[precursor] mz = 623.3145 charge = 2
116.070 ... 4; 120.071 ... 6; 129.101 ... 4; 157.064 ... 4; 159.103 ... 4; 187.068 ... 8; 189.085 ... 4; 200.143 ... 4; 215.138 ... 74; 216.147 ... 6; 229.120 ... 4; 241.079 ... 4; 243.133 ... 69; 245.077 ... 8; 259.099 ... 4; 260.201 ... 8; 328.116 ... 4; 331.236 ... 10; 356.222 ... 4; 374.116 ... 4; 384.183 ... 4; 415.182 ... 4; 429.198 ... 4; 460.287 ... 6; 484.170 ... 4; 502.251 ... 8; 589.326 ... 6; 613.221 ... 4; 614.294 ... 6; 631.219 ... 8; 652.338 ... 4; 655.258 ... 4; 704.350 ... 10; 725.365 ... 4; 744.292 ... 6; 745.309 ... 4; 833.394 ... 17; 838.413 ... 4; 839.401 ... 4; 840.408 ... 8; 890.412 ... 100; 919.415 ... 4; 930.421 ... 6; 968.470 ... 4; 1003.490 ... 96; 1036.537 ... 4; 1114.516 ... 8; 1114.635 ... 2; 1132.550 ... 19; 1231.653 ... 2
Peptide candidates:
1) LELGEDEEALK | 0.99
Elemental formula: C53H88N12O22 | Precursor error: +0.7 ppm | Share of listed intensity explained: 74% | Backbone bonds with an ion: 9 of 10 | Precursor neutral mass: 1244.614 Da | Order taken from the database: L10-K11
Interpreted peaks: 890.41 -> y8, 1003.49 -> y9, 215.14 -> a2, 243.13 -> b2, 1132.55 -> y10, 833.39 -> y7, 704.35 -> y6, 331.24 -> y3, 245.08 -> ED internal, 260.20 -> y2, 502.25 -> y9++, 1114.52 -> y10-H2O, 460.29 -> y4, 589.33 -> y5, 356.22 -> b3, 415.18 -> LGED internal, 429.20 -> ELGE internal

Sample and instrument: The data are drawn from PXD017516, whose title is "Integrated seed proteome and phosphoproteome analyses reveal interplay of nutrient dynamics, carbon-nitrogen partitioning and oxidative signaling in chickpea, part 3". In terms of species, the sample is from Cicer arietinum. The proteins were cleaved with trypsin. Spectra were acquired on TripleTOF 6600.